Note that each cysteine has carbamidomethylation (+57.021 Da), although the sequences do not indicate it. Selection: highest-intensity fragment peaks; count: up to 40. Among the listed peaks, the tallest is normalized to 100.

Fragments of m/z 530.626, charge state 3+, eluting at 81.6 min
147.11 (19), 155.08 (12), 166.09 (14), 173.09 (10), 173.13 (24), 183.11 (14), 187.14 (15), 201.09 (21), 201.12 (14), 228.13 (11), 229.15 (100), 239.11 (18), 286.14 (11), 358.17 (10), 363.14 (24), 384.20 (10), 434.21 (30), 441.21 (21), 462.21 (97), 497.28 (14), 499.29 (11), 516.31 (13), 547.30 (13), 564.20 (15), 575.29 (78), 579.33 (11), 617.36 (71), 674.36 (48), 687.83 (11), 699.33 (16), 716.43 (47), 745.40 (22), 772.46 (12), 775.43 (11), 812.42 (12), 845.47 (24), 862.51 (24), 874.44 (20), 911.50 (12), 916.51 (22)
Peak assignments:
y1 +K	147.11
y4 +QQL	516.31
y5 +T	617.36
y6 +V	716.43
y7 +E	845.47
y8 +A	916.51
b3 +[Gln->pyro-Glu]-QHN	363.14
b4 +V	462.21
b5 +L	575.29
b6 +V	674.36
b7 +A	745.40
b8 +E	874.44
y4-NH3	499.29
a4	434.21
a5	547.30
int AE-CO	173.09
int VT-CO	173.13
int VT-H2O	183.11
int AE	201.09
int VT	201.12
int TQQ	358.17
Ranked matches:
  [Gln->pyro-Glu]-QHNVLVAEVTQQLK: very high
Molecular formula: C70H116N20O22
Theoretical neutral mass: 1588.8573 Da
Backbone bonds with an ion: 9 of 13
Taxon: Homo sapiens
Observed mass: 1588.856 Da
Order not shown by the fragments: Q1-N3, Q11-L13

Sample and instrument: The sample was sourced from Homo sapiens. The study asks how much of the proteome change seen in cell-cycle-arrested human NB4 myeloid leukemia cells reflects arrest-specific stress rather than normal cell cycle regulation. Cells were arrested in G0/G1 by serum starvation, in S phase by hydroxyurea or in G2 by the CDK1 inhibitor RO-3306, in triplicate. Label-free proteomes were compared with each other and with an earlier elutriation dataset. Fragmented by HCD.